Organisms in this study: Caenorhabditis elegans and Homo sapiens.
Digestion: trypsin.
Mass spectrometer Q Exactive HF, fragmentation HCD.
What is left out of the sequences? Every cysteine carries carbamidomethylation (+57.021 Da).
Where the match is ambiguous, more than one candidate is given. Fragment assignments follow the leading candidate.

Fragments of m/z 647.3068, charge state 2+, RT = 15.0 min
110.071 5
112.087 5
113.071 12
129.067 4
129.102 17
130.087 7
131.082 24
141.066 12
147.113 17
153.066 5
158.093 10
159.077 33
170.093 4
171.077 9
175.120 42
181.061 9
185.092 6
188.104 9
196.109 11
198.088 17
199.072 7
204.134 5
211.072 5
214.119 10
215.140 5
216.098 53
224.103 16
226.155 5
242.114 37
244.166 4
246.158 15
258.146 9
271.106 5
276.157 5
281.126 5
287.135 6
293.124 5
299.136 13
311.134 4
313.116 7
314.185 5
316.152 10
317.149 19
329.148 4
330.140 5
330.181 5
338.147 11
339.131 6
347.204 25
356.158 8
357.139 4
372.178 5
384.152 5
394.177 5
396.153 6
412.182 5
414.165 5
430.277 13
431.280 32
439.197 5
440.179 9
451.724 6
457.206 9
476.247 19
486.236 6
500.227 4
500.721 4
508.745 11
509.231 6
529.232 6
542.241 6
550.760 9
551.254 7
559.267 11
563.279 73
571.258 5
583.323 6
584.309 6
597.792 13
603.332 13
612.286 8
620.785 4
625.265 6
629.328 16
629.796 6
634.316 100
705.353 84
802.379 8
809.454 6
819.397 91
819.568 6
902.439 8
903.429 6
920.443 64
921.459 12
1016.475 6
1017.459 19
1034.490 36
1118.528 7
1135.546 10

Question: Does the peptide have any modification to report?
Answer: Modifications to report: none.

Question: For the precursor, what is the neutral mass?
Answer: 1292.599 Da, obtained as 2 × (m/z − 1.00728).

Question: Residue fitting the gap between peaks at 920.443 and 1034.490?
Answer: The residue mass of asparagine (N) is 114.043, which matches the gap of 114.047.

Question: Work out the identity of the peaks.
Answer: y_1 +R 175.12 | y_2 +A 246.16 | y_3 +T 347.20 | y_4 +E 476.25 | y_5 +S 563.28 | y_6 +A 634.32 | y_7 +A 705.35 | y_8 +N 819.40 | y_9 +T 920.44 | y_10 +N 1034.49 | b_2 +GT 159.08 | y_1-NH3 158.09 | y_3-NH3 330.18 | y_9-H2O 902.44 | y_9-H2O 2+ 451.72 | y_10-H2O 1016.48 | y_10-NH3 1017.46 | y_10-H2O 2+ 508.75 | y_10-NH3 2+ 509.23 | y_11-H2O 2+ 559.27 | b_2-H2O 141.07 | b_3-H2O 242.11 | b_4-H2O 356.16 | b_4-NH3 357.14 | b_5-H2O 457.21 | a_2 131.08 | internal TN-CO 188.10 | internal TN-H2O 198.09 | internal TN 216.10 | internal TNA 287.14 | internal NTN 330.14 | R-NH3 immonium 112.09

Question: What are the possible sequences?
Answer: GTTNTNAASETAR 0.99

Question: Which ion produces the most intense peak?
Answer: The peak at m/z 634.316 is the ion y_6, which here means the last 6 residues (ASETAR), charge 1+.

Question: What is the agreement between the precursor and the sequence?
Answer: The calculated value is m/z 647.3051, and the resulting error is +2.6 ppm.